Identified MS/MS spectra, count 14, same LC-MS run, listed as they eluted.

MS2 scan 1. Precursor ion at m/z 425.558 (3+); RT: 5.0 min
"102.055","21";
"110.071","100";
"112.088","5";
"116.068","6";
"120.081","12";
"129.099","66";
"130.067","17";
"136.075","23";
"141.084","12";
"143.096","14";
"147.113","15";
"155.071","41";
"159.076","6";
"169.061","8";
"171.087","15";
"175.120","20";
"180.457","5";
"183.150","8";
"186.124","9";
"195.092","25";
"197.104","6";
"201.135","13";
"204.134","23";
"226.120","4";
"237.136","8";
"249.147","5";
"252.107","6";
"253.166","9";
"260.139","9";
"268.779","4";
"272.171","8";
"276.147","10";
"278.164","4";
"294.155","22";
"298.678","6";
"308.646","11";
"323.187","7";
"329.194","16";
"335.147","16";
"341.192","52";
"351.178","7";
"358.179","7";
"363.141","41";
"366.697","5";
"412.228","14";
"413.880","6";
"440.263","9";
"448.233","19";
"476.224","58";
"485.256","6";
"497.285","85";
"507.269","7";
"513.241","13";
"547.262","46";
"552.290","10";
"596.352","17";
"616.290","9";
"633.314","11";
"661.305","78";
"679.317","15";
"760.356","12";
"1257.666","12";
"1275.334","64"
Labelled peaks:
147.113 y1
204.134 y2
341.192 y3
440.263 y4
497.285 y5
249.147 y5²⁺
596.352 y6
298.678 y6²⁺
679.317 b7
186.124 y2-H2O
169.061 b2-H2O
363.141 b4-H2O
476.224 b5-H2O
547.262 b6-H2O
661.305 b7-H2O
102.055 a1
159.076 a2
237.136 internal-VH
252.107 internal-GGH
294.155 internal-GVH
351.178 internal-GVHG
110.071 immonium H
Hits: {"EGGHLANVGVHGK": 0.99}
Modifications: none
Share of listed intensity explained: 52%
Residues the ladder does not order: E1-N7

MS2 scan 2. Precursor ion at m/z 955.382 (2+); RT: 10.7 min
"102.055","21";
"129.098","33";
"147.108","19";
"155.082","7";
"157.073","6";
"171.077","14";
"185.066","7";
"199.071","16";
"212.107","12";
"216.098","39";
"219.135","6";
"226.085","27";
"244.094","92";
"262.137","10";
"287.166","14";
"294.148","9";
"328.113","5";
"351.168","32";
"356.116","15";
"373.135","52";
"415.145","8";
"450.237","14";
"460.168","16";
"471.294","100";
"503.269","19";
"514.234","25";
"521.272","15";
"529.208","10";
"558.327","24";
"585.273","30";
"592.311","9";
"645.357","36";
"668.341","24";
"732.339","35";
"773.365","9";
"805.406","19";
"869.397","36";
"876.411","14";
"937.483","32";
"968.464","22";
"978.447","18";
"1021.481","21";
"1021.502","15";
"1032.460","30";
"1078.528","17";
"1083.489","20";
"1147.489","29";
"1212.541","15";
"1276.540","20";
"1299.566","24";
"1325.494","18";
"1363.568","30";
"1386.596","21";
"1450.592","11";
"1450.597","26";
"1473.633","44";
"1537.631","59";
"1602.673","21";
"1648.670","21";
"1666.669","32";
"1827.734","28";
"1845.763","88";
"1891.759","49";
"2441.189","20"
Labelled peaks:
294.148 y2
351.168 y3
514.234 y4
585.273 y5
732.339 y6
869.397 y7
1032.460 y8
1147.489 y9
1276.540 y10
1363.568 y11
1450.592 y12
1537.631 y13
1666.669 y14
244.094 b2
373.135 b3
460.168 b4
1325.494 b11
450.237 y4-CH4SO
521.272 y5-CH4SO
668.341 y6-CH4SO
968.464 y8-CH4SO
1083.489 y9-CH4SO
1212.541 y10-CH4SO
1299.566 y11-CH4SO
1386.596 y12-CH4SO
1473.633 y13-CH4SO
1602.673 y14-CH4SO
1648.670 y14-H2O
226.085 b2-H2O
216.098 a2
102.055 immonium E
Hits: {"NEESSSEDYHFAYGM(ox)K": 0.99}
Modifications: oxidation on M15
Share of listed intensity explained: 55%
Residues the ladder does not order: N1-E2, M15-K16

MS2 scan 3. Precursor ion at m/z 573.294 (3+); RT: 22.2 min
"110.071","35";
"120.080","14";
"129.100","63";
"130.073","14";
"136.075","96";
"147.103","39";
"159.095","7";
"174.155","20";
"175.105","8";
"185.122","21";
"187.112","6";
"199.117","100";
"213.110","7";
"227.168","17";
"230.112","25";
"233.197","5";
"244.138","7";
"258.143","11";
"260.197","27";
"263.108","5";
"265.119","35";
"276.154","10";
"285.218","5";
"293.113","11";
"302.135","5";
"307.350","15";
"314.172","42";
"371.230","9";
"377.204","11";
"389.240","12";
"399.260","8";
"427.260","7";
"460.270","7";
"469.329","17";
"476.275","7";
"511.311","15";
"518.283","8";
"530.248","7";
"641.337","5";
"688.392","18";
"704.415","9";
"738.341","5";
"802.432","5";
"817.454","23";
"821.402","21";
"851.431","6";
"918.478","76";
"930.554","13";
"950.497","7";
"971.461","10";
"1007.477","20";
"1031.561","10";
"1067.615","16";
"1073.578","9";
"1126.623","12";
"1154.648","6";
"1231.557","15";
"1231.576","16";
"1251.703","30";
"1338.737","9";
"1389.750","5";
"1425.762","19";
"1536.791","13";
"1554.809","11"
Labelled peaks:
276.154 y2
377.204 y3
476.275 y4
930.554 y8
1067.615 y9
1154.648 y10
1251.703 y11
1338.737 y12
1425.762 y13
1554.809 y14
293.113 b2
258.143 y2-H2O
1536.791 y14-H2O
265.119 a2
110.071 immonium H
136.075 immonium Y
Hits: {"YESSPSHIELVVTEK": 0.99}
Modifications: none
Share of listed intensity explained: 29%
Residues the ladder does not order: I8-V11, E14-K15
Probably mixed in: IITEAVEIEK (2+), giving y3 389.240, y4 518.283, y6 688.392, y8 918.478, y9 1031.561

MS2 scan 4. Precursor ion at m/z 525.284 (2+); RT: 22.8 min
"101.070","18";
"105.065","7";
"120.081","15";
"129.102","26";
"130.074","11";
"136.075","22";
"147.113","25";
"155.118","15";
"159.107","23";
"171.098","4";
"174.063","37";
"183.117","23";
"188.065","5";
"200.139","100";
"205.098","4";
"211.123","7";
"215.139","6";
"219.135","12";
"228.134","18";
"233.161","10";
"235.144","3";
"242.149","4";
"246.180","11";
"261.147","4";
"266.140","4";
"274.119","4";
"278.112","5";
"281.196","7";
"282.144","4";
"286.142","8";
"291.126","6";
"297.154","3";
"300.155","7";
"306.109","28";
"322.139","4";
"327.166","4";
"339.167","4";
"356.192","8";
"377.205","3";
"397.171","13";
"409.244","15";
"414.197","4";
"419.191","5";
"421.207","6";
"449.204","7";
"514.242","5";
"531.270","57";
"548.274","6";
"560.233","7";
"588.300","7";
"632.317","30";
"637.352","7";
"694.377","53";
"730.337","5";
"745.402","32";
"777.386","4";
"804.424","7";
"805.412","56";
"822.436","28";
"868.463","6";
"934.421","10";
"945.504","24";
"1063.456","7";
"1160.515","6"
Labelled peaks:
147.113 y1
246.180 y2
409.244 y3
637.352 y5
694.377 y6
822.436 y7
228.134 b2
356.192 b3
129.102 y1-H2O
804.424 y7-H2O
805.412 y7-NH3
339.167 b3-NH3
200.139 a2
286.142 internal-GLD
414.197 internal-QGLD
449.204 internal-GLDY
101.070 immonium Q
136.075 immonium Y
Hits: {"NLQGLDYVK": 0.99}
Modifications: none
Share of listed intensity explained: 46%
Residues the ladder does not order: N1-L2, L5-D6

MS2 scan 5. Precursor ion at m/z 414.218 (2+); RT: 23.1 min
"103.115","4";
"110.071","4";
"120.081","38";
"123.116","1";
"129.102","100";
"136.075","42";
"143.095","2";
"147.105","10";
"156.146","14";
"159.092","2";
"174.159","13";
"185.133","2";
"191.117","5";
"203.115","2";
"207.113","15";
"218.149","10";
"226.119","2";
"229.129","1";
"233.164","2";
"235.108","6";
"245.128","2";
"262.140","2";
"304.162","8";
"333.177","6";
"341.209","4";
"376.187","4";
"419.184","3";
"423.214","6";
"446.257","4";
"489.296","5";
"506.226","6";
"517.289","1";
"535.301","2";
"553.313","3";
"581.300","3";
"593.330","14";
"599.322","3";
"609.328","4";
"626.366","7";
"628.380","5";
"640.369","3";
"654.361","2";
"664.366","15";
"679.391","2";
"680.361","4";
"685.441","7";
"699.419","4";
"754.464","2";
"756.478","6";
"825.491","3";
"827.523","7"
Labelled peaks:
218.149 y2
333.177 y3
446.257 y4
593.330 y5
664.366 y6
235.108 b2
129.102 y1-H2O
207.113 a2
376.187 internal-FLD
120.081 immonium F
136.075 immonium Y
Hits: {"YAFLDAK": 0.99}
Modifications: none
Share of listed intensity explained: 60%
Residues the ladder does not order: A6-K7

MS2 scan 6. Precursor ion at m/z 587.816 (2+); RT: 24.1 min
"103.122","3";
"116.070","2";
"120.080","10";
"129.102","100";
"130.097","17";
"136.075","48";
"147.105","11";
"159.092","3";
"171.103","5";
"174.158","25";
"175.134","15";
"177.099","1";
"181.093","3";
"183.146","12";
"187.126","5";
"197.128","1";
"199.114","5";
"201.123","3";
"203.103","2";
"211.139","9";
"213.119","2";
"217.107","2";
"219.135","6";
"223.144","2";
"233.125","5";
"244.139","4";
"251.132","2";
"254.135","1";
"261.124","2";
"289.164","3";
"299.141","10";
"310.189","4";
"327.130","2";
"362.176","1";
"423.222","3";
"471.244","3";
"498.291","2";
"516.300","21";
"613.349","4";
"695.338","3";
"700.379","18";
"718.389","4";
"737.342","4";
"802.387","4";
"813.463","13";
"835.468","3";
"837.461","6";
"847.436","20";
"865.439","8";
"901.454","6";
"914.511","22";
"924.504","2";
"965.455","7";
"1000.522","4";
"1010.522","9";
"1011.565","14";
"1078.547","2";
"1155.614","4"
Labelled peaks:
613.349 y4
700.379 y5
813.463 y6
914.511 y7
1011.565 y8
261.124 b2
362.176 b3
1000.522 b8
120.080 immonium F
136.075 immonium Y
Hits: {"YPTLSFYKR": 0.99}
Modifications: none
Share of listed intensity explained: 27%
Residues the ladder does not order: F6-K8

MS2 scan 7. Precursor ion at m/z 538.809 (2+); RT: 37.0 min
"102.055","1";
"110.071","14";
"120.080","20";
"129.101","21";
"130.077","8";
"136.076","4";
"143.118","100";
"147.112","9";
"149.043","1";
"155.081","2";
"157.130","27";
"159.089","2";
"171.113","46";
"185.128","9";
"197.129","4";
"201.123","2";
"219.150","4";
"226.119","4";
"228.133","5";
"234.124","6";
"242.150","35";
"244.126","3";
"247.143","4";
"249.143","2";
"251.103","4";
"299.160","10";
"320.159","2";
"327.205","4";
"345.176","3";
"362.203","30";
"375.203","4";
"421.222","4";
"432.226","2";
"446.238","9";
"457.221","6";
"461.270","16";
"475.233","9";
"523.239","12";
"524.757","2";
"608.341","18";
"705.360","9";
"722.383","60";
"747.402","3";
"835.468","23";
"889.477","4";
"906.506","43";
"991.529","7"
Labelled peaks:
147.112 y1
362.203 y3
461.270 y4
608.341 y5
722.383 y6
835.468 y7
906.506 y8
171.113 b2
242.150 b3
129.101 y1-H2O
244.126 y2-NH3
345.176 y3-NH3
705.360 y6-NH3
889.477 y8-NH3
143.118 a2
185.128 internal-IA
201.123 internal-VT
219.150 internal-FV-CO
228.133 internal-IN
247.143 internal-FV
375.203 internal-INF
446.238 internal-AINF
120.080 immonium F
Hits: {"GIAINFVTNK": 0.99}
Modifications: none
Share of listed intensity explained: 77%
Residues the ladder does not order: G1-I2, T8-N9

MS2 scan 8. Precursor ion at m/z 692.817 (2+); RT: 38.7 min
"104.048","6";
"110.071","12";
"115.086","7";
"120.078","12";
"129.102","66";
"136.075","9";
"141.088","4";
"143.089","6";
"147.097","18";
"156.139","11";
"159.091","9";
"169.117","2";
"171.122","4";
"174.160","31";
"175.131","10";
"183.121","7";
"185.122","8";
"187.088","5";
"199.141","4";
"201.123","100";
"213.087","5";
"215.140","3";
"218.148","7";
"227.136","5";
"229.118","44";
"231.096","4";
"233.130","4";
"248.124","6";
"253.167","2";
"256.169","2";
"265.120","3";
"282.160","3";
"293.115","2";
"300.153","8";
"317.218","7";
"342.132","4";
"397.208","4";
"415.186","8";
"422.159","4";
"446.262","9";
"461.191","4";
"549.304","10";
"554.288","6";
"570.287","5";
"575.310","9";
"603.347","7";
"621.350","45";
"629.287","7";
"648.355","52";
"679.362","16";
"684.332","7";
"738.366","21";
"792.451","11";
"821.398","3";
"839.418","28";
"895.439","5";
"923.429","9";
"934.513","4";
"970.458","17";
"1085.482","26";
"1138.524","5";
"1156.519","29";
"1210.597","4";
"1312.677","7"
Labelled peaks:
218.148 y2
317.218 y3
446.262 y4
575.310 y5
738.366 y6
839.418 y7
970.458 y8
1085.482 y9
1156.519 y10
229.118 b2
300.153 b3
415.186 b4
129.102 y1-H2O
821.398 y7-H2O
1138.524 y10-H2O
201.123 a2
265.120 internal-TY
293.115 internal-YE
422.159 internal-YEE
136.075 immonium Y
Hits: {"DLADMTYEEVAK": 0.99}
Modifications: none
Share of listed intensity explained: 51%
Residues the ladder does not order: D1-L2, A11-K12

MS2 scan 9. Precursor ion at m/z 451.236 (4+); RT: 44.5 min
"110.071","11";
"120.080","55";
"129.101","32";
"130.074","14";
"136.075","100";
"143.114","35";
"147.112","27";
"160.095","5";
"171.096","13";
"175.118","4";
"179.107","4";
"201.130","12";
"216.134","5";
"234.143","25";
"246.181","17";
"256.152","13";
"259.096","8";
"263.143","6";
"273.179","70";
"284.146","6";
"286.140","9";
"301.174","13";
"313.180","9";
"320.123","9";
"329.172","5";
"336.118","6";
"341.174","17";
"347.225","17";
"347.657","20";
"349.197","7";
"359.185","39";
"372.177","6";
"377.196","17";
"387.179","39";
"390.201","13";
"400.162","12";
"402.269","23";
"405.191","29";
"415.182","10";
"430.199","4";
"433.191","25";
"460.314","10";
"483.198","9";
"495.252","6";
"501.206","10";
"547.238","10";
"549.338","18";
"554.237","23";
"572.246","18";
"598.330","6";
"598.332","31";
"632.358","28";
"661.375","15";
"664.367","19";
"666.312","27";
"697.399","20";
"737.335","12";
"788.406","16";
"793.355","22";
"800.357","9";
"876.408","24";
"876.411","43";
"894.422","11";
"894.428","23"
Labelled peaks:
147.112 y1
234.143 y2
347.225 y3
460.314 y4
632.358 y6
433.191 b4
547.238 b5
347.657 b6²⁺
894.422 b8
129.101 y1-H2O
216.134 y2-H2O
415.182 b4-H2O
876.411 b8-H2O
495.252 b9-H2O²⁺
286.140 internal-GDL
336.118 internal-YGD
110.071 immonium H
120.080 immonium F
136.075 immonium Y
Hits: {"SHAHNFISLYGDLLSK": 0.99}
Modifications: none
Share of listed intensity explained: 38%
Residues the ladder does not order: S1-H4, I7-S8, L9-Y10, G11-D12

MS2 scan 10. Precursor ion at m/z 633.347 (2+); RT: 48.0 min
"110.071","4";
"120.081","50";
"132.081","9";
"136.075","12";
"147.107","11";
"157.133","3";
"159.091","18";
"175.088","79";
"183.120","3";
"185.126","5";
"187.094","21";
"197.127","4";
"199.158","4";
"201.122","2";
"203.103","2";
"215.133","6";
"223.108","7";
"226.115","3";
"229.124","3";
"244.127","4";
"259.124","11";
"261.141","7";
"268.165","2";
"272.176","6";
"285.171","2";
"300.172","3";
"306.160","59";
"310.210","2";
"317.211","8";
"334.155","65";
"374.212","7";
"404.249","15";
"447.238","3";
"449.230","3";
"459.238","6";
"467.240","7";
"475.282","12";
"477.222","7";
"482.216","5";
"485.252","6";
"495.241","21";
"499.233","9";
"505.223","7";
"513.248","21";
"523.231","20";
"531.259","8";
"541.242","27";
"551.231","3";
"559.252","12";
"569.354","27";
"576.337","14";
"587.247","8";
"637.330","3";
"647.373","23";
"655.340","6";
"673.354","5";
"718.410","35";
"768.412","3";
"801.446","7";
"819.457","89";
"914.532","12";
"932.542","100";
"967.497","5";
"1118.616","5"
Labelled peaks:
404.249 y4
475.282 y5
576.337 y6
647.373 y7
718.410 y8
819.457 y9
932.542 y10
1118.616 y11
334.155 b2
447.238 b3
801.446 y9-H2O
914.532 y10-H2O
306.160 a2
244.127 internal-TAA
272.176 internal-WL-CO
300.172 internal-WL
120.081 immonium F
159.091 immonium W
Hits: {"FWLTAATASGIK": 0.99}
Modifications: none
Share of listed intensity explained: 54%
Residues the ladder does not order: S9-K12

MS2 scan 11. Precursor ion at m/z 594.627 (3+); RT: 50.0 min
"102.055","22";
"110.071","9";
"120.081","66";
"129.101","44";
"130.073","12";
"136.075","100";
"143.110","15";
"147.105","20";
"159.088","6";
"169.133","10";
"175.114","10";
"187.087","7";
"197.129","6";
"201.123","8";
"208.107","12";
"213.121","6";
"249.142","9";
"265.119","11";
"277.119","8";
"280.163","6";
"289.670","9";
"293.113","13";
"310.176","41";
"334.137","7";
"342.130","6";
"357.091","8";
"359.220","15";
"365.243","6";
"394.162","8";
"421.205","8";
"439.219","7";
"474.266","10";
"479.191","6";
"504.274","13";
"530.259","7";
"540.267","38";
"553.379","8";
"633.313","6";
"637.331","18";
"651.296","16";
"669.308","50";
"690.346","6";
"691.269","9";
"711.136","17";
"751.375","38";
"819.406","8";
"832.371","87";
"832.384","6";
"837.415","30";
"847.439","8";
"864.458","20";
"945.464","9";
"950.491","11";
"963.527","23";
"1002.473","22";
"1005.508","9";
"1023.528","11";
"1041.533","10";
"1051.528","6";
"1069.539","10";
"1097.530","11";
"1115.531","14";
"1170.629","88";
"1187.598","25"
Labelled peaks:
310.176 y2
439.219 y3
540.267 y4
669.308 y5
832.371 y6
945.464 y7
1002.473 y8
837.415 b7
950.491 b8
129.101 y1-H2O
421.205 y3-H2O
651.296 y5-H2O
819.406 b7-H2O
265.119 internal-YE-CO
277.119 internal-FE
293.113 internal-YE
334.137 internal-FEG
394.162 internal-YET
102.055 immonium E
120.081 immonium F
136.075 immonium Y
Hits: {"FKDIFEGLYETEYK": 0.99}
Modifications: none
Share of listed intensity explained: 52%
Residues the ladder does not order: F1-E6, Y13-K14

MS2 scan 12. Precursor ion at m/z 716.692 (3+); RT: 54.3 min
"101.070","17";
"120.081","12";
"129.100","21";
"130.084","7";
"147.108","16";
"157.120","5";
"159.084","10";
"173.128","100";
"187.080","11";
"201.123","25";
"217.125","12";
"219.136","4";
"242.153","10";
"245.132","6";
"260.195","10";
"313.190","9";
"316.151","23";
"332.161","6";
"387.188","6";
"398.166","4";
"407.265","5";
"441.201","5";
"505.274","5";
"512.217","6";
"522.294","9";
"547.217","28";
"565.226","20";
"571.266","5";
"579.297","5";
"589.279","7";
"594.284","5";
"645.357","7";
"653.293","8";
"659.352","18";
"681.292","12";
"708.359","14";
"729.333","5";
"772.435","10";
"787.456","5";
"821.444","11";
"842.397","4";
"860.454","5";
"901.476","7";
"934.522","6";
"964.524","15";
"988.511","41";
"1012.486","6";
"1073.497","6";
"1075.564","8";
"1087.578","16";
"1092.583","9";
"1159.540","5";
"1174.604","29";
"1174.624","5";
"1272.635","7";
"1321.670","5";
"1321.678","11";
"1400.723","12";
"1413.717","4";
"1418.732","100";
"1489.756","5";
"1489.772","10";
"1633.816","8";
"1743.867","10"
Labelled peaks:
260.195 y2
407.265 y3
522.294 y4
659.352 y5
772.435 y6
901.476 y7
988.511 y8
1087.578 y9
1174.604 y10
1321.678 y11
1418.732 y12
1489.772 y13
1633.816 y15
201.123 b2
316.151 b3
387.188 b4
130.084 y1-NH3
579.297 y10-NH3²⁺
1400.723 y12-H2O
1743.867 y16-H2O
173.128 a2
332.161 internal-PFS
101.070 immonium Q
120.081 immonium F
Hits: {"TVDAQGSAPFSVSEIHDFLK": 0.99}
Modifications: none
Share of listed intensity explained: 59%
Residues the ladder does not order: T1-V2, G6-S7, L19-K20

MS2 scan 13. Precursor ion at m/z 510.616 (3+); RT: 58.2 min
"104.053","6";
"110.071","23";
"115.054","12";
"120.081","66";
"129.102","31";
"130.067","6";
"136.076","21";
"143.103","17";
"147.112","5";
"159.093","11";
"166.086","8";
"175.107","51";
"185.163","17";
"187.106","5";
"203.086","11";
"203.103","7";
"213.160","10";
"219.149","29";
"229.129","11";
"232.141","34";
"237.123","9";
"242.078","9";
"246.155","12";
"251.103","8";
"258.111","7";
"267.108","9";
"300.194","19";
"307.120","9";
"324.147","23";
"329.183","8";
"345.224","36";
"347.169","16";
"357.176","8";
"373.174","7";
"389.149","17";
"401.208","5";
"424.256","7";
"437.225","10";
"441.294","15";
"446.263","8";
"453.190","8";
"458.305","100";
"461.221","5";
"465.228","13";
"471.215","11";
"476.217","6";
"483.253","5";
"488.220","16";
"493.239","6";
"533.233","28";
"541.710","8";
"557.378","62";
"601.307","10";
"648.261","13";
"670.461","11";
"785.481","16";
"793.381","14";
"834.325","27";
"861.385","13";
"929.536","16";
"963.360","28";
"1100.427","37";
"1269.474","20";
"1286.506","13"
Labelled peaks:
246.155 y2
345.224 y3
458.305 y4
557.378 y5
670.461 y6
785.481 y7
929.536 y9
203.086 b2
389.149 b4
488.220 b5
601.307 b6
229.129 y2-NH3
357.176 internal-AADV
373.174 internal-LGSD
104.053 immonium M
Hits: {"MAADVLGSDLVLVAR": 0.99}
Modifications: none
Share of listed intensity explained: 31%
Residues the ladder does not order: M1-A2, A3-D4, G7-S8, A14-R15

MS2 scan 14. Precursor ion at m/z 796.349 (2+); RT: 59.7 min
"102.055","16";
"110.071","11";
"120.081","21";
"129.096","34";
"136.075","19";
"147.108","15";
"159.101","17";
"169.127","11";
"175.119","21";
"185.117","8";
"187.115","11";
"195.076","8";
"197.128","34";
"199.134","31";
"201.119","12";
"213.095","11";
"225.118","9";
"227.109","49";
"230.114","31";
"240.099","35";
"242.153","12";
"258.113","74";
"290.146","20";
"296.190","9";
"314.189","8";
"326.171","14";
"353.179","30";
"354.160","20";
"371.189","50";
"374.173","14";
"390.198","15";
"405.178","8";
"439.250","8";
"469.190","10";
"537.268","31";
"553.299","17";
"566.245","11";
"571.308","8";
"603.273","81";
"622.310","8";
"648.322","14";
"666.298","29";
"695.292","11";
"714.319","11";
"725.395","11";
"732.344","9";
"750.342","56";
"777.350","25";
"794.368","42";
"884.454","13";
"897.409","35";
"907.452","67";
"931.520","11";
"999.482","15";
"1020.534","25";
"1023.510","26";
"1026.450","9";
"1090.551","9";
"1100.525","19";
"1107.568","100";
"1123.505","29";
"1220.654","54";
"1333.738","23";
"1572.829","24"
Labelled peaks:
175.119 y1
290.146 y2
603.273 y5
750.342 y6
897.409 y7
1026.450 y8
1123.505 y9
469.190 b4
566.245 b5
695.292 b6
197.128 a2
326.171 a3
374.173 internal-PEF
102.055 immonium E
120.081 immonium F
Hits: {"(pyro)-QLEDPEFFPTDDR": 0.99}
Modifications: cyclisation to pyroglutamate on the N-terminus
Share of listed intensity explained: 25%
Residues the ladder does not order: Q1-D4, P9-D11

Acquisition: Proteins were digested with trypsin.